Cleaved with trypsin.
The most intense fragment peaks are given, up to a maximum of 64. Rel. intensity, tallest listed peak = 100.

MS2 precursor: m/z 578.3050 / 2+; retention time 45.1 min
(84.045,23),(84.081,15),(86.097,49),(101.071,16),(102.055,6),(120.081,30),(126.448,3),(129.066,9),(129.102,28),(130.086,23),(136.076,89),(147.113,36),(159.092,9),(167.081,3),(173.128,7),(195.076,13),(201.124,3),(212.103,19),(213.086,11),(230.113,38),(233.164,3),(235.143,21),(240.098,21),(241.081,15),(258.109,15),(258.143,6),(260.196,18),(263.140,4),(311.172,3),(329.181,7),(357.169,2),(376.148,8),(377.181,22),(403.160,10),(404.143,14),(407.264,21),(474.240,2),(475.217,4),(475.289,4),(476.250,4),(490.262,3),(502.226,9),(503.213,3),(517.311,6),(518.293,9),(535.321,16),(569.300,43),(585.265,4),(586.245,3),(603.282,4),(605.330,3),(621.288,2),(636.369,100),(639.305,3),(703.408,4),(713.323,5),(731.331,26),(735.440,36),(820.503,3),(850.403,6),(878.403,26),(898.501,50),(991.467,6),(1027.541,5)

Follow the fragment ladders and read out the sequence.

Given a precursor m/z of 578.3050 and a charge of 2+, the neutral mass equals 1154.595 Da.

y series, C-terminal end first, starting from the mass of water plus a proton (19.018):
y1 147.113: +128.095 = K
y2 260.196: +113.083 = L/I
y3 407.264: +147.068 = F
y4 535.321: +128.057 = Q
y5 636.369: +101.048 = T
y6 735.440: +99.071 = V
y7 898.501: +163.061 = Y
y8 1027.541: +129.040 = E
From the last y ion to the whole peptide (MH+): 128.06 = Q

b series, read from the N-terminus, starting from a proton (1.007):
b2 258.109: +257.102 = possibly A + W, or C(+57.02) + P, or E + Q (order not shown)
b? 621.288: +363.179 = an open gap

Peptide match QEYVTQFIK; calc. mass 1154.597 Da. Caveat: nothing in these steps tells L from I.

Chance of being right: 99%
Peak annotations: 147.113 -> y1; 260.196 -> y2; 407.264 -> y3; 535.321 -> y4; 636.369 -> y5; 735.440 -> y6; 898.501 -> y7; 1027.541 -> y8; 258.109 -> b2; 621.288 -> b5; 129.102 -> y1-H2O; 130.086 -> y1-NH3; 517.311 -> y4-H2O; 518.293 -> y4-NH3; 240.098 -> b2-H2O; 241.081 -> b2-NH3; 403.160 -> b3-H2O; 404.143 -> b3-NH3; 502.226 -> b4-H2O; 503.213 -> b4-NH3; 603.282 -> b5-H2O; 731.331 -> b6-H2O; 878.403 -> b7-H2O; 101.071 -> a1; 230.113 -> a2; 569.300 -> prec-H2O^2+; 173.128 -> internal VT-CO; 201.124 -> internal VT; 235.143 -> internal YV-CO; 263.140 -> internal YV; 311.172 -> internal VTQ-H2O; 329.181 -> internal VTQ; 377.181 -> internal TQF; 476.250 -> internal VTQF; 490.262 -> internal TQFI; 84.045 -> E-H2O immonium; 84.081 -> K-NH3 immonium; 86.097 -> L/I immonium; 102.055 -> E immonium; 120.081 -> F immonium; 136.076 -> Y immonium